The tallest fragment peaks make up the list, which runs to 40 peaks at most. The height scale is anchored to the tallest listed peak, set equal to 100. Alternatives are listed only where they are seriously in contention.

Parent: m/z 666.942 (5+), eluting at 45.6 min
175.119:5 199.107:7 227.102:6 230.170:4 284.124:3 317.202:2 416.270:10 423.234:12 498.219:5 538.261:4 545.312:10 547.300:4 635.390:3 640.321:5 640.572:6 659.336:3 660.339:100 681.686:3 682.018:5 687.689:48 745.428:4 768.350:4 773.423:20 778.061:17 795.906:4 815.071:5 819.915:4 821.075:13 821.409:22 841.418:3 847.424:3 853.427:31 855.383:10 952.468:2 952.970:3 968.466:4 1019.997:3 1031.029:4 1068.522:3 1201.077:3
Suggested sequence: (tmt)-SVEDLPEGVDPSRK(tmt)EEHLSTEDFTR
Chance of being right: 0.99
Close rivals: none in contention
Monoisotopic mass: 3329.6781 Da
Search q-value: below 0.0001
Protein's organism: Mus musculus
Precursor neutral mass: 3329.674 Da
Order not fixed by the main ion series: G8-D10, P11-H17, T20-E21, F23-T24
Explained peaks:
b4	660.339
y15(3+)	687.689
y20(3+)	853.427
y19(3+) iso1	821.409
b5	773.423
y18(3+)	778.061
y19(3+)	821.075
y3	423.234
b3	545.312
b2	416.270
y7	855.383
internal-PE-CO	199.107
internal-PE	227.102
y1	175.119
internal-PEGVD	498.219
y4	538.261
y15(2+)	1031.029
y8	968.466
y6	768.350
a5	745.428
cleaved tag	230.170
internal-PEG	284.124
b1	317.202

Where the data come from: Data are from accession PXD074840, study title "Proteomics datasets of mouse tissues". Source organism: Mus musculus. The sample: strain: C57BL/6N; sex: male and female mixed in TMT set. Digestion of the proteins employed trypsin. Note that the data were acquired on Orbitrap Exploris 240 with HCD fragmentation.